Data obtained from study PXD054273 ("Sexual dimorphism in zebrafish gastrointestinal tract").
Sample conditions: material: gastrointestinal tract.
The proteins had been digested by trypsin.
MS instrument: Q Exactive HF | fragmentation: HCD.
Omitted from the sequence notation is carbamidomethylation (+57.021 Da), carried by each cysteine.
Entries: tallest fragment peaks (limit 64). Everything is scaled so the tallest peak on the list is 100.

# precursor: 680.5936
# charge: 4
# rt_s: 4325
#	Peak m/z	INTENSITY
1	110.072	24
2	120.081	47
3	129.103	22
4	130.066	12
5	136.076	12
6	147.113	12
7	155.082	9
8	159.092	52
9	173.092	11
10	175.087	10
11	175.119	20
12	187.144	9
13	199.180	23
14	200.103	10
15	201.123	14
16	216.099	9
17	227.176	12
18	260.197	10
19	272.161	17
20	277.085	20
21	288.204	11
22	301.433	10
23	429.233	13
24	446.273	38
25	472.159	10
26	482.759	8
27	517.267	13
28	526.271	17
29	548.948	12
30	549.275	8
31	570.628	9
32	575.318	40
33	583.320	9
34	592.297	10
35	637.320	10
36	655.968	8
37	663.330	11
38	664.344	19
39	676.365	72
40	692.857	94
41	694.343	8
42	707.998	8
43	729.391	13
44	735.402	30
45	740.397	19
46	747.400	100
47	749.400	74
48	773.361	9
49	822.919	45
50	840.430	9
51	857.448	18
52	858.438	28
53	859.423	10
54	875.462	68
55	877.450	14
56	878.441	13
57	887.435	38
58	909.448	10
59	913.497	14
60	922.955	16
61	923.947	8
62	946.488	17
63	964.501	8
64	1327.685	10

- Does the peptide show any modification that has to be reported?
  Yes, namely oxidation on M14.

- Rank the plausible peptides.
  ISVHYNIHSLYGLM(ox)EAQATESALR - very strong, 99%

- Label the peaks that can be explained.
  747.400 -> y7 | 692.857 -> b12^2 | 749.400 -> b13^2 | 676.365 -> y6 | 875.462 -> y8 | 822.919 -> b14^2 | 575.318 -> y5 | 887.435 -> b15^2 | 446.273 -> y4 | 858.438 -> y8-NH3 | 110.072 -> immonium H | 277.085 -> M(ox)E internal | 175.119 -> y1 | 664.344 -> b11^2 | 740.397 -> b13-H2O^2 | 857.448 -> y8-H2O | 272.161 -> SAL internal | 946.488 -> y9 | 526.271 -> b9^2 | 922.955 -> b16^2 | 201.123 -> b2 | 517.267 -> b9-H2O^2 | 878.441 -> y16^2 | 429.233 -> y8-H2O^2 | 729.391 -> y7-H2O | 548.948 -> b14^3 | 136.076 -> immonium Y | 288.204 -> y2 | 173.092 -> AT internal | 1327.685 -> b11 | 200.103 -> AQ internal | 155.082 -> AT-H2O internal | 840.430 -> y22^3 | 964.501 -> b8 | 482.759 -> b8^2

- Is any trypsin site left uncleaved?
  None.

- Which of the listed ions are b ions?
  b2, b8, b9, b11, b12, b13, b14, b15 and b16.